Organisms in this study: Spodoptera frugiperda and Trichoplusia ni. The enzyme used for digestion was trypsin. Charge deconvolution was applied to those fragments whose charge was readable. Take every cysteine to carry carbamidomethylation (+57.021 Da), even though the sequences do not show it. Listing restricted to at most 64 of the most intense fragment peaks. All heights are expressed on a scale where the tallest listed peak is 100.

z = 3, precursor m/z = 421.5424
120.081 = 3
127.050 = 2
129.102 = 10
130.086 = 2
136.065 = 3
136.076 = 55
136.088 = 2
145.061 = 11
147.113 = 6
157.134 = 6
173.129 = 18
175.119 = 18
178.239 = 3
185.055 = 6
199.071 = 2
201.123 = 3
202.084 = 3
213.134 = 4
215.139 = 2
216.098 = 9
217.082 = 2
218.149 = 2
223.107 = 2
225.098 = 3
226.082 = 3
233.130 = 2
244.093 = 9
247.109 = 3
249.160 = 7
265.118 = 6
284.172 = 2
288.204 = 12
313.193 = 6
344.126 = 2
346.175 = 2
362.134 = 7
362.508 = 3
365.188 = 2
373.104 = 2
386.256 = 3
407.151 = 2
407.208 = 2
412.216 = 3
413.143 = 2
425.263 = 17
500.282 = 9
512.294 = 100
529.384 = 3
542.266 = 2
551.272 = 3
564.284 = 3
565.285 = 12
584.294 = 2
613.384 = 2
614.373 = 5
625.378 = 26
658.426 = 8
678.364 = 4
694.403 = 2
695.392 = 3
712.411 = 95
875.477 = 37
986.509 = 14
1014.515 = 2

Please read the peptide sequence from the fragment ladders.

At charge 3+, a precursor m/z of 421.5424 gives a neutral mass of 1261.605 Da.

y ions in order from the C-terminus, measured from water plus a proton (19.018):
y1 175.119: +156.101 = R
y2 288.204: +113.085 = L/I
y3 425.263: +137.059 = H
y4 512.294: +87.031 = S
y5 625.378: +113.084 = L/I
y6 712.411: +87.033 = S
y7 875.477: +163.066 = Y
Last y ion to MH+: 387.14 = a gap (residues unknown)

Putting the steps together: [387.14 Da]YSLSHLR. This is not a full sequence. Read L as L or I.

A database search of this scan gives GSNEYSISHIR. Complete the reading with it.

The gap of 387.14 is GSNE, calculated 387.139.
The peptide's calculated mass is 1261.605 Da.

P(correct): 99%
Identified fragments:
* 175.12 = y1 +R
* 288.20 = y2 +I
* 425.26 = y3 +H
* 213.13 = y3++
* 512.29 = y4 +S
* 625.38 = y5 +I
* 313.19 = y5++
* 712.41 = y6 +S
* 875.48 = y7 +Y
* 145.06 = b2 +GS
* 694.40 = y6-H2O
* 695.39 = y6-NH3
* 986.51 = y8-H2O
* 551.27 = y9-NH3++
* 127.05 = b2-H2O
* 173.13 = int. SI-CO
* 201.12 = int. SI
* 202.08 = int. SN
* 216.10 = int. NE-CO
* 225.10 = int. SH
* 226.08 = int. NE-H2O
* 244.09 = int. NE
* 136.08 = imm(Y)